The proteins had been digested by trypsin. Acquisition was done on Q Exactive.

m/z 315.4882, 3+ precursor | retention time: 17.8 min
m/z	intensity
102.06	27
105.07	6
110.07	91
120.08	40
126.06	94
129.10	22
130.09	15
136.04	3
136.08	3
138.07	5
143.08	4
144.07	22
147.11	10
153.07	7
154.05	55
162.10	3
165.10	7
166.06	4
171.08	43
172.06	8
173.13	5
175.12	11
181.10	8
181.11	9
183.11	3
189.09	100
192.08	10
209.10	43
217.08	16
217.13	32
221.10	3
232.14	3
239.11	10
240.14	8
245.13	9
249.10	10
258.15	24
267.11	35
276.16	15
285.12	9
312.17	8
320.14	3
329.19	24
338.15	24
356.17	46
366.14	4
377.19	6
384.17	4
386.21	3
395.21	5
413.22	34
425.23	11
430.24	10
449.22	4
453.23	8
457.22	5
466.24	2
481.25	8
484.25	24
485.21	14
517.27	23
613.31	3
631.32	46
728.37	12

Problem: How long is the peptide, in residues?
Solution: It has 8 residues.

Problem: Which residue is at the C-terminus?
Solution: It is lysine (K).

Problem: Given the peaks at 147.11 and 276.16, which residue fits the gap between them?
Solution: The peaks are 129.05 apart, matching glutamate (E) with residue mass 129.04.

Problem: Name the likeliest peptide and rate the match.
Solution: SEPFAHEK
Assignment confidence: very high, 99%

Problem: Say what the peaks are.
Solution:
  147.11 y1
  276.16 y2
  413.22 y3
  484.25 y4
  631.32 y5
  728.37 y6
  217.08 b2
  129.10 y1-H2O
  130.09 y1-NH3
  258.15 y2-H2O
  395.21 y3-H2O
  466.24 y4-H2O
  613.31 y5-H2O
  189.09 a2
  181.11 int(AH-CO)
  209.10 int(AH)
  217.13 int(PF-CO)
  239.11 int(HE-CO)
  245.13 int(PF)
  249.10 int(HE-H2O)
  267.11 int(HE)
  320.14 int(AHE-H2O)
  338.15 int(AHE)
  356.17 int(FAH)
  453.23 int(PFAH)
  102.06 imm. E
  110.07 imm. H
  120.08 imm. F